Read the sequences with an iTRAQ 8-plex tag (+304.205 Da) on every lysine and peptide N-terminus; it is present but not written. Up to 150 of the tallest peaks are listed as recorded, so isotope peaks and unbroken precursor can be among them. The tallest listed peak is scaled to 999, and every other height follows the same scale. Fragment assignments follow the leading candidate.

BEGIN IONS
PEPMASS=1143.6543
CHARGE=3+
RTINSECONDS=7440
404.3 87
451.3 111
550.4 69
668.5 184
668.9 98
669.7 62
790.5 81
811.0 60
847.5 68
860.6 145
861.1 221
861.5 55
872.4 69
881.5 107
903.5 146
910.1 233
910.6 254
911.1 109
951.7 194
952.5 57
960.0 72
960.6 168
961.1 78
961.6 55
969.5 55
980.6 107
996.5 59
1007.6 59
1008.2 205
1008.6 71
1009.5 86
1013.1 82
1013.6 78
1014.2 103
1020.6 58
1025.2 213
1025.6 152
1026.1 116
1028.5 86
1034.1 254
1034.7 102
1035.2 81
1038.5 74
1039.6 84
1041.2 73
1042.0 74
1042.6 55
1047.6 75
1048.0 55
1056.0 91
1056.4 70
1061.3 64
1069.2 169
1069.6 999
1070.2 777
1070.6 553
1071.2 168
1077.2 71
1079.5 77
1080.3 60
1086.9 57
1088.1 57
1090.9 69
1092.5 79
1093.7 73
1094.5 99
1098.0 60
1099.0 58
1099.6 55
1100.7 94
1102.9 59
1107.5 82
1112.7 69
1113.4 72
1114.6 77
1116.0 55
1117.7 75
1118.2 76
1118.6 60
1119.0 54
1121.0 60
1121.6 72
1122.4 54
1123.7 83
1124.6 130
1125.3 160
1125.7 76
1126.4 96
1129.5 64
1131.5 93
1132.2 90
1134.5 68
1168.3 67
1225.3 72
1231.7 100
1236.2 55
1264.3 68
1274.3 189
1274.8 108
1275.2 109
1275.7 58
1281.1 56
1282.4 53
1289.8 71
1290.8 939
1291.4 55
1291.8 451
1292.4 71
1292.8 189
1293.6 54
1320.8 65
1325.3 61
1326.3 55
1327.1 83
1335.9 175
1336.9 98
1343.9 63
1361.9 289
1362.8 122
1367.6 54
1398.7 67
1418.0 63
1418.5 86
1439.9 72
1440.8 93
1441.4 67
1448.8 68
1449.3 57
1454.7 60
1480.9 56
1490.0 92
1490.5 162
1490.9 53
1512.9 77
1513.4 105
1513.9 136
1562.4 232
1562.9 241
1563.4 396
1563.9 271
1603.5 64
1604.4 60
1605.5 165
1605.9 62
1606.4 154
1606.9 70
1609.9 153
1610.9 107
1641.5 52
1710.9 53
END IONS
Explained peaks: b1 at 404.3; y1 at 451.3; y2 at 550.4; b7++ at 668.5; b5 at 790.5; b11++ at 860.6; y5 at 881.5; b6 at 903.5; b12++ at 910.1; b13-H2O++ at 951.7; y6 at 980.6; b14-H2O++ at 1025.2; b14++ at 1034.1; y17++ at 1047.6; b15++ at 1069.6; b16++ at 1118.2; b18++ at 1225.3; b19++ or y9-NH3 at 1274.8; b20++ at 1325.3; b7 at 1335.9; b7 13C at 1336.9; y22++ at 1448.8; b9 or b23++ at 1490.0; y23++ at 1513.4
Interpretation: VETGVLKPGMVVTFAPVN[+0.9840]VTTEVK
Certainty: low
Also possible: VETGVLKPGMVVTFAPVNVTTEVK with an M+1 precursor [very low]

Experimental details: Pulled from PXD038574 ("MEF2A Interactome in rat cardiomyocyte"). The sample comes from Rattus norvegicus. Conditions of this sample: strain: Sprague Dawley; material: primary neonatal cardiomyocytes; treatment: anti-Flag immunoprecipitation; medium: DMEM/F12 with 10% fetal bovine serum; mixed conditions: 3 Flag-MEF2A transfected and 3 non-transfected control IPs. The protein sample was treated with trypsin for digestion. Peptides were fragmented with CID and the spectra were recorded on Orbitrap Fusion. Fragments were measured at unit resolution, so match them within 0.5 m/z.